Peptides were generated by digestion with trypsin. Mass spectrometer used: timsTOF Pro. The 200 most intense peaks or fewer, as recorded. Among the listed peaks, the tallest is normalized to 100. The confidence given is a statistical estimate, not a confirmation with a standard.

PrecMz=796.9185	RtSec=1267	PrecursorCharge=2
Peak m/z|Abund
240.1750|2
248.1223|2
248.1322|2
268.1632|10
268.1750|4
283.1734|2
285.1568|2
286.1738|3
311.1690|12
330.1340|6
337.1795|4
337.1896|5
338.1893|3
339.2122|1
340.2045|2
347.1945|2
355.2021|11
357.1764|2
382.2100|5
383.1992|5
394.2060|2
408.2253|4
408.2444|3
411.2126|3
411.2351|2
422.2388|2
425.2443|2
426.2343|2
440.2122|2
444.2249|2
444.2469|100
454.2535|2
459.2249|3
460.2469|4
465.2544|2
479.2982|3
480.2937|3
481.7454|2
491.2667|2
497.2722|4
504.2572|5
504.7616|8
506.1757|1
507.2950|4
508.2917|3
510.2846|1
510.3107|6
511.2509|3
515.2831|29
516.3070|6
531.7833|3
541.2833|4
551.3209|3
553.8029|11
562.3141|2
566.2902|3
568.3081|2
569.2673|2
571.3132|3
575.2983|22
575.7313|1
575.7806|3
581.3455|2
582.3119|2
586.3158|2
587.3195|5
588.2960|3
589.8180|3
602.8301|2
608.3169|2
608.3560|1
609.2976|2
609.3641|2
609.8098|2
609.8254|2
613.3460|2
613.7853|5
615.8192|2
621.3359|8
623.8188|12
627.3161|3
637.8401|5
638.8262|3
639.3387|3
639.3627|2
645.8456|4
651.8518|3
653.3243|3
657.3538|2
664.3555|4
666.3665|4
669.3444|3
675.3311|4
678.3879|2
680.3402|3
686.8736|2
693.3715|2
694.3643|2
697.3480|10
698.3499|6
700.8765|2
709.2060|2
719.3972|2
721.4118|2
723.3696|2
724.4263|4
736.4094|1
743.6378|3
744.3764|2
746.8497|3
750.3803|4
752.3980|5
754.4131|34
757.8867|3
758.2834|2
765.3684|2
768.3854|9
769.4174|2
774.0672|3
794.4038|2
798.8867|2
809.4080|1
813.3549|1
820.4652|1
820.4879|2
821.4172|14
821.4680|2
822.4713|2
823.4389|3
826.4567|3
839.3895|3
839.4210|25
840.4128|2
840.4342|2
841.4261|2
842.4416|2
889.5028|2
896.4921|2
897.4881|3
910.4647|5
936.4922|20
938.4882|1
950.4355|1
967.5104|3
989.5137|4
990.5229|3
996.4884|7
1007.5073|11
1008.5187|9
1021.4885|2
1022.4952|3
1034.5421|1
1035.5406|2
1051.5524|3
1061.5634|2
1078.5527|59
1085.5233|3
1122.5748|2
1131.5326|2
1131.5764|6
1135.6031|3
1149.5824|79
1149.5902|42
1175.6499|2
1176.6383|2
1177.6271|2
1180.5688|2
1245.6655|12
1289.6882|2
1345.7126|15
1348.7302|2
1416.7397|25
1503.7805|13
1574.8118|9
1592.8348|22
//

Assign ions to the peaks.
y3 +ASA = 248.1223; y4 +V = 347.1945; y5 +P = 444.2469; y6 +A = 515.2831; y7 +A = 586.3158; y8 +A = 657.3538; y9 +P = 754.4131; y11 +AA = 896.4921; y12 +A = 967.5104; y14 +PA = 1135.6031; b3 +EEA = 330.1340; b7 = 697.3480; b8 +A = 768.3854; b9 +A = 839.4210; b10 +P = 936.4922; b11 +A = 1007.5073; b11++ = 504.2572; b12 +A = 1078.5527; b13 +A = 1149.5902; b13++ = 575.2983; b14++ +P = 623.8188; b15 +V = 1345.7126; b16 +A = 1416.7397; b17 +S = 1503.7805; b17++ = 752.3980; y5-H2O = 426.2343; y6-H2O = 497.2722; y7-H2O = 568.3081; y8-H2O = 639.3387; y9-H2O = 736.4094; b4-H2O = 440.2122; b6-NH3 = 609.2976; b8-H2O = 750.3803; b9-H2O = 821.4172; b9-H2O++ = 411.2126; b11-H2O = 989.5137; b13-H2O = 1131.5764; b13-H2O++ = 566.2902; b15-H2O++ = 664.3555; prec = 1592.8348; int APV = 268.1632; int AAAA = 285.1568; int PAAA = 311.1690; int PAAAA = 382.2100; int PAAAP = 408.2253; int PAAAPV = 507.2950; b7 isotope = 698.3499; b11-H2O isotope = 990.5229; b11 isotope = 1008.5187

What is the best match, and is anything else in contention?
EEAKPAAAAPAAAPVASA
P(correct): 0.99

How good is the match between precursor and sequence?
Taking 796.9176 as the calculated m/z, the error equals +1.2 ppm.